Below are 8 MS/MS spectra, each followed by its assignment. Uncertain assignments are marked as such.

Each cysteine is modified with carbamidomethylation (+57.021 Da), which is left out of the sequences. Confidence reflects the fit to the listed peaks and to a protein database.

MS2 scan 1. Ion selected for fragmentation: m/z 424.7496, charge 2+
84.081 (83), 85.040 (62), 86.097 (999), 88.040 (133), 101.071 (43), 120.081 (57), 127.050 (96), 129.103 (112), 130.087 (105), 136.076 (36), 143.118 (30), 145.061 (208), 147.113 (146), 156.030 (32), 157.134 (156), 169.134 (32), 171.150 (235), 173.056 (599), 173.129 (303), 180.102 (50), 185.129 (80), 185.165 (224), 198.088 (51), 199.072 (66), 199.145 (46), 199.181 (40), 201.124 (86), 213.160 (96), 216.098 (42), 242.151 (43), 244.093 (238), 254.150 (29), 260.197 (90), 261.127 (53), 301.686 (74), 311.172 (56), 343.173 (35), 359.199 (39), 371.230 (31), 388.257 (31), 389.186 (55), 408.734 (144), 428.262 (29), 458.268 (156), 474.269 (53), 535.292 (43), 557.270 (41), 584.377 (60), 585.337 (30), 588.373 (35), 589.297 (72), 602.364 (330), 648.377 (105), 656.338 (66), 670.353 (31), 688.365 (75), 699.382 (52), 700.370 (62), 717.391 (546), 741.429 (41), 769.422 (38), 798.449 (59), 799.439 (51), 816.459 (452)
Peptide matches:
1. SLLM[Oxidation]QKI | secure, 99%
Mods: oxidation on M4
Precursor neutral mass: 847.485 Da
Annotated peaks:
86.10 → imm. L/I
717.39 → b6
173.13 → a2
648.38 → y5
260.20 → y2
201.12 → b2
84.08 → imm. K-NH3
589.30 → b5
700.37 → b6-NH3
584.38 → y5-CH4SO
389.19 → LM[Oxidation]Q internal
699.38 → b6-H2O
101.07 → imm. Q
535.29 → y4
359.20 → b6²⁺
371.23 → y3-NH3
388.26 → y3

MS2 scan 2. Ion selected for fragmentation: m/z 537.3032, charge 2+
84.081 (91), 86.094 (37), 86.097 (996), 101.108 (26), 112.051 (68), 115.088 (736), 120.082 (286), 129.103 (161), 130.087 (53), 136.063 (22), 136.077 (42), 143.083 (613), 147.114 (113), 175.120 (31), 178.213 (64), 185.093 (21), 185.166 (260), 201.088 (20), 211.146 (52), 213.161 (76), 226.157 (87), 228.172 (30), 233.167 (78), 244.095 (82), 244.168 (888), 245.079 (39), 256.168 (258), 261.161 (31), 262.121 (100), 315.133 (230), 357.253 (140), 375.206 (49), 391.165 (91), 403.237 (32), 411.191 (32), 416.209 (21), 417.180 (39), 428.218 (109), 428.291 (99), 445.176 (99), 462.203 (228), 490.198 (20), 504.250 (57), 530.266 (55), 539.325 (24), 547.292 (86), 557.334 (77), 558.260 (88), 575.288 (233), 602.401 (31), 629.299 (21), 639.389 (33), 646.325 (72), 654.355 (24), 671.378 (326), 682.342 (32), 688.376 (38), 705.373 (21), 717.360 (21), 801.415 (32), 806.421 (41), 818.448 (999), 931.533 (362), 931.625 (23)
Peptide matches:
1. [Acetyl]-VIFNEALPK as its M+1 isotope | probable, 90%
Mods: acetylation on the N-terminus
Precursor neutral mass: 1072.592 Da (M+1 peak)
Annotated peaks:
818.45 → y7
86.10 → imm. L/I
244.17 → y2
931.53 → y8
671.38 → y6
120.08 → imm. F
315.13 → NEA internal
462.20 → FNEA internal
129.10 → y1-H2O
357.25 → y3
147.11 → y1
428.22 → NEAL internal
262.12 → FN internal
428.29 → y4
84.08 → imm. K-NH3
391.17 → FNE internal
226.16 → y2-H2O
244.10 → NE internal
233.17 → IF-CO internal
557.33 → y5
504.25 → IFNE internal
130.09 → y1-NH3
211.15 → LP internal
375.21 → IFN internal
801.42 → y7-NH3
261.16 → IF internal
101.11 → imm. K
654.36 → y6-NH3
539.33 → y5-H2O
201.09 → EA internal

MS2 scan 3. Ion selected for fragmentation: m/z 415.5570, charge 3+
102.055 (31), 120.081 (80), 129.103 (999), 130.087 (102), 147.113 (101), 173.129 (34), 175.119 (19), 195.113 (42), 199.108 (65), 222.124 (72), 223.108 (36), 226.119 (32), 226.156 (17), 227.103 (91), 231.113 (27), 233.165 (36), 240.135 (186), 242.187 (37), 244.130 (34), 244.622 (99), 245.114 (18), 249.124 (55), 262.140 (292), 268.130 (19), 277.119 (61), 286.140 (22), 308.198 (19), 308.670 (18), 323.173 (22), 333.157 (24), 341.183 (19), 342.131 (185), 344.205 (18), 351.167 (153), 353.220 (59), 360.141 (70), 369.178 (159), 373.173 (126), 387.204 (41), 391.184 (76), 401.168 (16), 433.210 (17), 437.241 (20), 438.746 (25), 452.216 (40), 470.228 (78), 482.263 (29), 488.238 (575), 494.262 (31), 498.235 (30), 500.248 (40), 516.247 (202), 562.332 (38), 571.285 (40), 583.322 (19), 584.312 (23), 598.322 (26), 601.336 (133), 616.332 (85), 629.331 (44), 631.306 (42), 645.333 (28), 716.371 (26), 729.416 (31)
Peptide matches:
1. [Glu->pyro-Glu]-EKEFLKPEDK | secure, 99%
Mods: cyclisation to pyroglutamate on the N-terminus
Precursor neutral mass: 1243.649 Da
Annotated peaks:
129.10 → y1-H2O
488.24 → y4
262.14 → y2
516.25 → b4
240.14 → b2
342.13 → PED internal
369.18 → b3
351.17 → b3-H2O
601.34 → a5
373.17 → y3-H2O
130.09 → y1-NH3
147.11 → y1
244.62 → y4²⁺
227.10 → PE internal
616.33 → y5
120.08 → imm. F
470.23 → y4-H2O
391.18 → y3
222.12 → b2-H2O
199.11 → PE-CO internal
277.12 → EF internal
249.12 → EF-CO internal
629.33 → b5
242.19 → LK internal
223.11 → b2-NH3
244.13 → y2-H2O
102.06 → imm. E
494.26 → y8-H2O²⁺
729.42 → y6
498.24 → b4-H2O
598.32 → y5-H2O
438.75 → y7²⁺
341.18 → a3
245.11 → y2-NH3
308.67 → y5²⁺
226.16 → KP internal

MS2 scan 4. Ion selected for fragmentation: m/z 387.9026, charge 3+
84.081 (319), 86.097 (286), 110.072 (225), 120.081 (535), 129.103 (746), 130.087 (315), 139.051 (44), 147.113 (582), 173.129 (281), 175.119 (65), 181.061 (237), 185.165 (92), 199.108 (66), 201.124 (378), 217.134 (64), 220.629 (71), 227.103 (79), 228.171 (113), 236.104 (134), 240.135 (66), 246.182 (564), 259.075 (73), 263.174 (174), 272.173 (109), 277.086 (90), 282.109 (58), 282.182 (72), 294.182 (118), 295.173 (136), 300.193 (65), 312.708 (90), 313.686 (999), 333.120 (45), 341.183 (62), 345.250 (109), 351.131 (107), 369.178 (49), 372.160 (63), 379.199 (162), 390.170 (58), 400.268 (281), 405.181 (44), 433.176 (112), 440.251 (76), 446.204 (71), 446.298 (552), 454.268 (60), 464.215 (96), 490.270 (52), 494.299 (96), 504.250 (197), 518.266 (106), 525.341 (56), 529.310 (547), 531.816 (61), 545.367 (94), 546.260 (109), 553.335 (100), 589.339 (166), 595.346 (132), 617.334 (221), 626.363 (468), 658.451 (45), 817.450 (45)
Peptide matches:
1. VKEM[Oxidation]LVTVVK | secure, 99%
Mods: oxidation on M4
Precursor neutral mass: 1160.686 Da
Annotated peaks:
129.10 → y1-H2O
147.11 → y1
246.18 → y2
446.30 → y4
84.08 → imm. K-NH3
130.09 → y1-NH3
86.10 → imm. L/I
173.13 → y3²⁺
617.33 → b5
504.25 → b4
589.34 → a5
228.17 → b2
345.25 → y3
518.27 → KEM[Oxidation]L internal
553.34 → b5-CH4SO
545.37 → y5
440.25 → b4-CH4SO
282.18 → VTV-H2O internal
300.19 → VTV internal
372.16 → EM[Oxidation]L-H2O internal
531.82 → y9²⁺
390.17 → EM[Oxidation]L internal
658.45 → y6
817.45 → b7
405.18 → KEM[Oxidation] internal

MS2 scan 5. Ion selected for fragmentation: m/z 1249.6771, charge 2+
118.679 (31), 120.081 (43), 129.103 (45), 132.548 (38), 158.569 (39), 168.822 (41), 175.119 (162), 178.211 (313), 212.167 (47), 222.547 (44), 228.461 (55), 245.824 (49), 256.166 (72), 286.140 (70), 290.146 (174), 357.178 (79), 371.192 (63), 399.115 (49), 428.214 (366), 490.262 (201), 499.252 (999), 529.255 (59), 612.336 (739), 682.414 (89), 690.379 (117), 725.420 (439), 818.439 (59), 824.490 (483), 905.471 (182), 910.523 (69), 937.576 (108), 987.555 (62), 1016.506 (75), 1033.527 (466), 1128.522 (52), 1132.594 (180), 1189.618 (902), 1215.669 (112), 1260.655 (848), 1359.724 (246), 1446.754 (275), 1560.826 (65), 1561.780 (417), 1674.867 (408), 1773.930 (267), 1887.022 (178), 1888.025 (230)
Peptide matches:
1. [Acetyl]-VLDGAILVLDSVAGVQSQSITVDR as its M+1 isotope | secure, 99%
Mods: acetylation on the N-terminus
Precursor neutral mass: 2497.340 Da (M+1 peak)
Annotated peaks:
1189.62 → y11
1260.66 → y12
1033.53 → y9
1561.78 → y15
1674.87 → y16
1446.75 → y14
1773.93 → y17
1359.72 → y13
1888.03 → y18+i
490.26 → y4
905.47 → y8
1132.59 → y10
1887.02 → y18
290.15 → y2
175.12 → y1
690.38 → y6
357.18 → LDGA internal
1016.51 → y9-NH3
286.14 → LDG internal
818.44 → y7

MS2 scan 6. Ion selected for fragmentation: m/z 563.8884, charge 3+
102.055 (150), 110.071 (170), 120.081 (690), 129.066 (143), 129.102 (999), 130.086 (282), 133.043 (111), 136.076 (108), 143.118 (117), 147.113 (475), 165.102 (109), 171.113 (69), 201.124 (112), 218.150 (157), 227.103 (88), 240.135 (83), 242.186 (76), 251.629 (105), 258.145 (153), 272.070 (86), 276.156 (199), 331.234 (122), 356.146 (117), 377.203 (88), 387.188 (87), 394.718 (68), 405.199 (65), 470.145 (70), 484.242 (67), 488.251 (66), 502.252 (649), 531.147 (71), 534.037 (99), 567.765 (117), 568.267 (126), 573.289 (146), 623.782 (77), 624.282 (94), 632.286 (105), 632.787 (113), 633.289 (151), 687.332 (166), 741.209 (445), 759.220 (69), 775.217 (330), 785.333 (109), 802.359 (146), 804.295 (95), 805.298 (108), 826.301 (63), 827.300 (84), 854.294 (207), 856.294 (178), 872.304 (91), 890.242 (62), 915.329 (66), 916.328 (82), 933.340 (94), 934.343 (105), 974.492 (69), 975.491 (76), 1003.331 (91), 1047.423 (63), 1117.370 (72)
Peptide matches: none found
Precursor neutral mass: 1688.643 Da

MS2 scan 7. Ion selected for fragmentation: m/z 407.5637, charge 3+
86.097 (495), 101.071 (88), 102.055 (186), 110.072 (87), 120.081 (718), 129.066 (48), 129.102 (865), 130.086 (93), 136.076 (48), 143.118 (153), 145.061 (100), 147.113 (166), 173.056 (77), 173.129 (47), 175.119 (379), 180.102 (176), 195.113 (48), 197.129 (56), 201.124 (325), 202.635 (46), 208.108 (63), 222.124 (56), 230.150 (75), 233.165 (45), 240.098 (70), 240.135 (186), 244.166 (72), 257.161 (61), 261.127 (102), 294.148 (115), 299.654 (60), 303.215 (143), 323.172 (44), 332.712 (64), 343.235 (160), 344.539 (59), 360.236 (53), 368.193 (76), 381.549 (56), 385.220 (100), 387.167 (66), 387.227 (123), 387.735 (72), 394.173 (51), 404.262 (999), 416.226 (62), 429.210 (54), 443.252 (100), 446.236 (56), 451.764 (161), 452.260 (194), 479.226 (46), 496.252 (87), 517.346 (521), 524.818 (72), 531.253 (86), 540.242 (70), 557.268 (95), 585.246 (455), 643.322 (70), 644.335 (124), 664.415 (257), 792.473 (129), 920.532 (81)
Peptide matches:
1. [Acetyl]-EKQQFLTKR as its M+1 isotope | secure, 98%
Mods: acetylation on the N-terminus
Precursor neutral mass: 1219.669 Da (M+1 peak)
Annotated peaks:
404.26 → y3
120.08 → imm. F
517.35 → y4
86.10 → imm. L/I
175.12 → y1
664.42 → y5
452.26 → y7-NH3²⁺
102.06 → imm. E
451.76 → y7-H2O²⁺
343.24 → LTK internal
303.22 → y2
792.47 → y6
385.22 → KQQ internal
101.07 → imm. Q
920.53 → y7
230.15 → TK internal
524.82 → y8²⁺
387.74 → y6-H2O²⁺
332.71 → y5²⁺
257.16 → KQ internal
202.64 → y3²⁺

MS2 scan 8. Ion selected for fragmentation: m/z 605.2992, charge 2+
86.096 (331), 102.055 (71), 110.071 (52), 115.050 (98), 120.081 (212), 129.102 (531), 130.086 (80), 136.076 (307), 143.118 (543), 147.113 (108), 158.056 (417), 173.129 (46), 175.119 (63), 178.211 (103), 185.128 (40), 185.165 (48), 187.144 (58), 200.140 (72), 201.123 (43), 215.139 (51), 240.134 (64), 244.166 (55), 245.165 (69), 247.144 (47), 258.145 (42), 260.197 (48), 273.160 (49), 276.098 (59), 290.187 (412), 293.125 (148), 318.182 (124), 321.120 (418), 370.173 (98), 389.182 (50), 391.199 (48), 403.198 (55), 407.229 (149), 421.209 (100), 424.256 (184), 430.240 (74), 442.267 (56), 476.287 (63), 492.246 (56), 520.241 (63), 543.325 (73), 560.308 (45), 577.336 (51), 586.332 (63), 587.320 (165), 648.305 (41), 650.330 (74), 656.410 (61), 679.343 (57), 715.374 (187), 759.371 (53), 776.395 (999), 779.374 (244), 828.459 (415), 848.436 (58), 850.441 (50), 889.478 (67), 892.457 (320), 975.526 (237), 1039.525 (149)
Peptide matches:
1. [Acetyl]-N[Deamidated]YIPGTNPYK | favoured, 65%
2. [Acetyl]-NYIPGTNPYK as its M+1 isotope | outside chance, 20%
Either deamidation, or the instrument picked a heavier isotope.
Precursor neutral mass: 1208.584 Da
Annotated peaks for the leading candidate:
776.40 → y7
129.10 → y1-H2O
86.10 → imm. L/I
136.08 → imm. Y
407.23 → y3
147.11 → y1
370.17 → PGTN internal
130.09 → y1-NH3
889.48 → y8
679.34 → y6
759.37 → y7-NH3

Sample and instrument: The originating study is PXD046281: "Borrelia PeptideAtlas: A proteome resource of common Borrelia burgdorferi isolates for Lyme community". In terms of species, the sample is from Borreliella burgdorferi.